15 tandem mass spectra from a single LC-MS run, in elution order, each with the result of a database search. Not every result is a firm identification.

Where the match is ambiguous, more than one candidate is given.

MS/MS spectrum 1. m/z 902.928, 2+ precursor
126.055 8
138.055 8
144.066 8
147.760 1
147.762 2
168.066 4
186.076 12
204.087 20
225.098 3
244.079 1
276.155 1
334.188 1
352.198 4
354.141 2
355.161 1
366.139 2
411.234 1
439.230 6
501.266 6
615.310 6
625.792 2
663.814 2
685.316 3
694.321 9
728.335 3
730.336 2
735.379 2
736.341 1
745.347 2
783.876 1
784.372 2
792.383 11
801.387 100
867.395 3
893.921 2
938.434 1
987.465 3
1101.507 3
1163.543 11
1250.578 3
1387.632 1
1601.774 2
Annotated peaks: 276.155 y2, 501.266 y4, 615.310 y5, 730.336 y6, 867.395 y7, 938.434 y8, 1163.543 y10, 1250.578 y11, 625.792 y11(2+), 1387.632 y12, 694.321 y12(2+), 685.316 y12-H2O(2+), 893.921 precursor-H2O(2+)
Sequences that fit:
1) IT(+203.08)HSPQAHDNPQEK, fairly confident

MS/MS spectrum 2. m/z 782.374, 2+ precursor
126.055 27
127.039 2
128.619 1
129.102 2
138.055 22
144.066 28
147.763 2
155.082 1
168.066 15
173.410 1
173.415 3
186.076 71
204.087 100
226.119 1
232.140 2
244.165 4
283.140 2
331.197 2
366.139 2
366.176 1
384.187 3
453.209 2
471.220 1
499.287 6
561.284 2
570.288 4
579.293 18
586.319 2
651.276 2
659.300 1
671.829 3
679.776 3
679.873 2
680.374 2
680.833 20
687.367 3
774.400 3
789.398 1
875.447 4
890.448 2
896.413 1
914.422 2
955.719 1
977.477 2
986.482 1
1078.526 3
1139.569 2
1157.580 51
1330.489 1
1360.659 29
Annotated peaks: 244.165 y2, 331.197 y3, 499.287 y5, 789.398 y6, 155.082 b2, 283.140 b3, 384.187 b4, 471.220 b5, 129.102 y1-H2O, 366.176 b4-H2O, 453.209 b5-H2O
Sequences that fit:
1) GPQTST(+203.08)S(+203.08)PASPK, doubtful
2) GPQTS(+203.08)T(+203.08)SPASPK, doubtful
3) GPQTS(+203.08)TS(+203.08)PASPK, doubtful
Too few site-determining ions to place the modification firmly.

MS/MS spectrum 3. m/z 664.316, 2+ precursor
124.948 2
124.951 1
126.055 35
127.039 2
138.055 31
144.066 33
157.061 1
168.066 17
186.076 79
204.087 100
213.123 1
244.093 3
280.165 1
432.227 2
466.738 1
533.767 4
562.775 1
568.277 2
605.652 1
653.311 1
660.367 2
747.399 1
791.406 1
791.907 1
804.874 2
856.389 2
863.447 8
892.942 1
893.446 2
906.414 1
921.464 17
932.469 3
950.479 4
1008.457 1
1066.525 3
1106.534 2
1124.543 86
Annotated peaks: none made
Sequences that fit: no confident match

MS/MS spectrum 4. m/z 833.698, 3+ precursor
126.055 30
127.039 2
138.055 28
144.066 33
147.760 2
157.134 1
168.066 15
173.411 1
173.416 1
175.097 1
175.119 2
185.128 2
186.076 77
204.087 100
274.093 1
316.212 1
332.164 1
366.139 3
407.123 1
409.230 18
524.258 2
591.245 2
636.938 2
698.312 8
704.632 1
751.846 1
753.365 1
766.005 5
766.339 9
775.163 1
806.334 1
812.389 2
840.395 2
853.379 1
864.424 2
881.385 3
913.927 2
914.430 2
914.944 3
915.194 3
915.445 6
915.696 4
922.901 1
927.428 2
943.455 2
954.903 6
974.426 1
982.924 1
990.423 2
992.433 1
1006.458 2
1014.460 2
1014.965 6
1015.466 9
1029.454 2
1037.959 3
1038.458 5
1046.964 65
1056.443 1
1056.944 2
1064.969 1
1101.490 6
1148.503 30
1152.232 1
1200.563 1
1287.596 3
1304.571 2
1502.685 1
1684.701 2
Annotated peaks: 175.119 y1, 409.230 y3, 524.258 y4, 753.365 y6, 840.395 y7, 927.428 y8, 1014.460 y9, 1101.490 y10, 1200.563 y11, 1287.596 y12, 853.379 y14(2+), 185.128 b2, 332.164 b3, 157.134 a2
Sequences that fit:
1) LAM(+15.99)GS(+203.08)DS(+203.08)QSVSSSSTQDPHR, tentative
2) LAM(+15.99)GSDS(+203.08)QS(+203.08)VSSSSTQDPHR, doubtful
3) LAM(+15.99)GS(+203.08)DSQS(+203.08)VSSSSTQDPHR, doubtful
Too few site-determining ions to place the modification firmly.

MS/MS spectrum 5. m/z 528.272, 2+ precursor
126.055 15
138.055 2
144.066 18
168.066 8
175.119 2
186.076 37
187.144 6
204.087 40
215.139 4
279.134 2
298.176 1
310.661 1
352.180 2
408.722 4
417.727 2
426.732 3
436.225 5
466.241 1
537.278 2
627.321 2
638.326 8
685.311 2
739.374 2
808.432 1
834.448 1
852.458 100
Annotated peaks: 175.119 y1, 466.241 y3, 537.278 y4, 638.326 y5, 310.661 y5-H2O(2+)
Sequences that fit:
1) LT(+203.08)TAQYR, doubtful

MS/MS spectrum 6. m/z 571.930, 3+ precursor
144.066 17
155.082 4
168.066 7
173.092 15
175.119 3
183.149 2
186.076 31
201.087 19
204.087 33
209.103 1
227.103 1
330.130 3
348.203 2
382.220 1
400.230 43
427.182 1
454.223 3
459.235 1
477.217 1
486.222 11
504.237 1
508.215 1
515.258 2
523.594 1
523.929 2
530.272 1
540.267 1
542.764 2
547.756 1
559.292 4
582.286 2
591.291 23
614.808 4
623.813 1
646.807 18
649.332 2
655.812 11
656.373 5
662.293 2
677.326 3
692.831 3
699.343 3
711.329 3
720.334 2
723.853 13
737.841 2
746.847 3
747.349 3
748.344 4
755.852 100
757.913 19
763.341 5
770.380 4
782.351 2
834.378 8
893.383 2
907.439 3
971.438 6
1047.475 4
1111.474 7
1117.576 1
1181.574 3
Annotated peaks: none made
Sequences that fit: no peptide assigned

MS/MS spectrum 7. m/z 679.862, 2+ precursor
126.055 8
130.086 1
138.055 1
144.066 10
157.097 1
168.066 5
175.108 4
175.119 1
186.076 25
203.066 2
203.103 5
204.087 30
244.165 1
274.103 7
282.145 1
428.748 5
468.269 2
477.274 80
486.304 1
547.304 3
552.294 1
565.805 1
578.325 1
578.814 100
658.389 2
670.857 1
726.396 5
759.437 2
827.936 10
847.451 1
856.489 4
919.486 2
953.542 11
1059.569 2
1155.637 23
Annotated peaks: none made
Sequences that fit: no peptide assigned

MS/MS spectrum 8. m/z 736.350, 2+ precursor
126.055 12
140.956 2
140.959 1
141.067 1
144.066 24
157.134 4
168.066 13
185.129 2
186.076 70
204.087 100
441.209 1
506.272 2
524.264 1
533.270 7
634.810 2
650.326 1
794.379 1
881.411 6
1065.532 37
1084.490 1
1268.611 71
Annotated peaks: 506.272 y4, 650.326 y6, 185.129 b2, 157.134 a2
Sequences that fit:
1) AIS(+203.08)GS(+203.08)GSPFSR, doubtful

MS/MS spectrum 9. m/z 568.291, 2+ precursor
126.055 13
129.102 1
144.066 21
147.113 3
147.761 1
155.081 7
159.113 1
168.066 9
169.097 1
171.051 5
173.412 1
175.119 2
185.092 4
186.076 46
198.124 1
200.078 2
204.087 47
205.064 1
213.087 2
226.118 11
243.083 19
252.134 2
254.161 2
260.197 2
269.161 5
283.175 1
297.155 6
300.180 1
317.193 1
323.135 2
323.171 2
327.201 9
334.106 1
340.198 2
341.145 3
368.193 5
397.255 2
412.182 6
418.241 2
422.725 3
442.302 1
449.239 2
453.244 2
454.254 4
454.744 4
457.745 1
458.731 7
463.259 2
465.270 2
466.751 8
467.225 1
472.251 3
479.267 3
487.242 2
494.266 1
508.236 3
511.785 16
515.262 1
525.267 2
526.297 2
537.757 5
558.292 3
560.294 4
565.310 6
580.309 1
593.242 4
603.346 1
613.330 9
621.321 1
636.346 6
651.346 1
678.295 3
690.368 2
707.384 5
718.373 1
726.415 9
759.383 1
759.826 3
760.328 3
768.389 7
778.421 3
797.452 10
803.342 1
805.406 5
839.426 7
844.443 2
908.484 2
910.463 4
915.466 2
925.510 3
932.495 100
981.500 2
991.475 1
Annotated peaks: 175.119 y1, 317.193 y3, 621.321 y4, 768.389 y5, 839.426 y6, 910.463 y7, 981.500 y8, 155.081 b2, 226.118 b3, 297.155 b4, 368.193 b5, 515.262 b6, 198.124 a3, 269.161 a4, 340.198 a5
Sequences that fit:
1) GPAAAFT(+203.08)AAR, tentative

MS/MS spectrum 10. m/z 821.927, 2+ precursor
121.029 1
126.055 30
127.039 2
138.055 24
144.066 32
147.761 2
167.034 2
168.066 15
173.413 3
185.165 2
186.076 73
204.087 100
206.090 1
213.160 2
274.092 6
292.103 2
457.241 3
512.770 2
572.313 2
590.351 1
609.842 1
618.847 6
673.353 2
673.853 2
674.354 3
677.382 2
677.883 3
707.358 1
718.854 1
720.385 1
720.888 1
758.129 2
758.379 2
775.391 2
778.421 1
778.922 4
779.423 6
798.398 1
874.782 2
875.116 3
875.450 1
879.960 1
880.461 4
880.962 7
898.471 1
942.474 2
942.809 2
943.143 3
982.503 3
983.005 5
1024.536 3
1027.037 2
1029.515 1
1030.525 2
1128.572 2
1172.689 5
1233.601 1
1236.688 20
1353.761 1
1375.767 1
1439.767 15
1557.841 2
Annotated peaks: none made
Sequences that fit: none found

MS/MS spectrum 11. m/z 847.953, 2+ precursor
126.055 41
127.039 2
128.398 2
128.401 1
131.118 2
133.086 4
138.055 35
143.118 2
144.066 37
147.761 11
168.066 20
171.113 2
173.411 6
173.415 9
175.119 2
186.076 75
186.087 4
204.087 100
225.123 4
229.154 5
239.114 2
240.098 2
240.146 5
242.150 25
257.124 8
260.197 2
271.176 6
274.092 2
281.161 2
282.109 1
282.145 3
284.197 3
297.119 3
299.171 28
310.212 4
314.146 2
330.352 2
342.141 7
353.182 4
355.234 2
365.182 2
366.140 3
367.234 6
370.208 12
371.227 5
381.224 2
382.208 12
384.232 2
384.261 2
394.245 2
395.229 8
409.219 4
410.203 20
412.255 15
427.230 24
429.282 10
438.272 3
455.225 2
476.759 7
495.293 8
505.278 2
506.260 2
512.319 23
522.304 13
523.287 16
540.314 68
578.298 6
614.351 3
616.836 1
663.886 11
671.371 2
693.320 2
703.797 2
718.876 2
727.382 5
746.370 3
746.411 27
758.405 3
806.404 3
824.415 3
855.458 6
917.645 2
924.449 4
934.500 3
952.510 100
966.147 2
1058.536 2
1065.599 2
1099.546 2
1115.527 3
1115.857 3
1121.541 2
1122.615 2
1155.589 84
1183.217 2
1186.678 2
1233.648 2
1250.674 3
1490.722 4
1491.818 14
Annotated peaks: 260.197 y2, 614.351 y6, 671.371 y7, 1058.536 y9, 1155.589 y10, 578.298 y10(2+), 727.382 y13(2+), 242.150 b2, 370.208 b3, 427.230 b4, 540.314 b5, 371.227 y3-H2O, 1250.674 y11-H2O, 225.123 b2-NH3, 353.182 b3-NH3, 409.219 b4-H2O, 410.203 b4-NH3, 522.304 b5-H2O, 523.287 b5-NH3, 512.319 a5, 299.171 internal QGI, 314.146 internal QQG
Sequences that fit:
1) LQQGIPPS(+203.08)GPAGELK, doubtful

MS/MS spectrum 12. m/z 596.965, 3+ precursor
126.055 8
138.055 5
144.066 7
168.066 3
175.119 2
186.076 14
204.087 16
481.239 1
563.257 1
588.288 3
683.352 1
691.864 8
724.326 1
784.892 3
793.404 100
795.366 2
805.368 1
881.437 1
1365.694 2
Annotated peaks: 175.119 y1, 724.326 y4, 795.366 y5, 881.437 b6
Sequences that fit:
1) RISSS(+203.08)FLAQS(+203.08)MR, doubtful
2) RISS(+203.08)SFLAQS(+203.08)MR, doubtful
3) RIS(+203.08)SSFLAQS(+203.08)MR, doubtful
Too few site-determining ions to place the modification firmly.

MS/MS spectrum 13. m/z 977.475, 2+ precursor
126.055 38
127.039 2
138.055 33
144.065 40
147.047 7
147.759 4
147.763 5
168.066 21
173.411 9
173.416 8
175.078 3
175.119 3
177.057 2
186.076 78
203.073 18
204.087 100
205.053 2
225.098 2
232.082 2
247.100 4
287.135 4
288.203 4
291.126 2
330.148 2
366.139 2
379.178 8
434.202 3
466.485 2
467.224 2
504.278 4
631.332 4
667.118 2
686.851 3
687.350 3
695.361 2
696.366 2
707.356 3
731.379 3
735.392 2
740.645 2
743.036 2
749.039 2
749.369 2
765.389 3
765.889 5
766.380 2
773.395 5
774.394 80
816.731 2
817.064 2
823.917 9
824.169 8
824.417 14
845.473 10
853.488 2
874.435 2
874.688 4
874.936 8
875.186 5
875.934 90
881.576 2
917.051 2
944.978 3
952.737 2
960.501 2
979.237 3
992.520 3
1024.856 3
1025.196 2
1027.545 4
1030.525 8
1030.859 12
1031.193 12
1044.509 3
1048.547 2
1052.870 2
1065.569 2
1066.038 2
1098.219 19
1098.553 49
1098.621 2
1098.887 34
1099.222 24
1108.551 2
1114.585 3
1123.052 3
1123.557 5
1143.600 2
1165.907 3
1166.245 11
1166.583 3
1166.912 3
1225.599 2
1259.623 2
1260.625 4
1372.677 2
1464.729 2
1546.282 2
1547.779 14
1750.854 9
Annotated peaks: none made
Sequences that fit: none found

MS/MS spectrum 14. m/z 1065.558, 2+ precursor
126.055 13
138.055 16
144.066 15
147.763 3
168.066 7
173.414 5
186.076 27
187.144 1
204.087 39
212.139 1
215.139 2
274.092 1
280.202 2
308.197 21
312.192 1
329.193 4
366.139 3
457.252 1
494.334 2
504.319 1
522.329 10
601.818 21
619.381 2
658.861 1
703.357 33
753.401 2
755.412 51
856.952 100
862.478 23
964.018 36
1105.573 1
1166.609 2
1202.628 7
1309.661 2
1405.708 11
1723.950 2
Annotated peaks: none made
Sequences that fit: unassigned

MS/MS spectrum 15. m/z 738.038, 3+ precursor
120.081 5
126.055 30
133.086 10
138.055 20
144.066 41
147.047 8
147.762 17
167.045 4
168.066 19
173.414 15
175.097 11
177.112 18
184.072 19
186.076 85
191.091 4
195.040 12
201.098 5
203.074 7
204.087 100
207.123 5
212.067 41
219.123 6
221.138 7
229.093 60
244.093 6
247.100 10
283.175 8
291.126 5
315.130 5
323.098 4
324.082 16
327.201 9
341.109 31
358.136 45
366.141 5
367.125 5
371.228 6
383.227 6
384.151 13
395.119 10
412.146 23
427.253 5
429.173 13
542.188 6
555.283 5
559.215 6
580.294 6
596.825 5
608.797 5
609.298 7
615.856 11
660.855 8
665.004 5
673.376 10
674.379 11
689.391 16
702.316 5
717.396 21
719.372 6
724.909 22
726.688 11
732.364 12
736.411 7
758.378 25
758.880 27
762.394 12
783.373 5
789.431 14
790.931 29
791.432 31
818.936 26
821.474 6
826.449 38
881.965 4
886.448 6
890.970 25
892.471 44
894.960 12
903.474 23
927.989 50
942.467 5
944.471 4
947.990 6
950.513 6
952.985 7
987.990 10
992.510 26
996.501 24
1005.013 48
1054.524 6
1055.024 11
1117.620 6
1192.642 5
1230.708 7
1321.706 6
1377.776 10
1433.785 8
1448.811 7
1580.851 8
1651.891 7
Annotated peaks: none made
Sequences that fit: unidentified

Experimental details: Origin (species): Homo sapiens. Protein cleavage by trypsin. MS instrument: Orbitrap Fusion | fragmentation: HCD.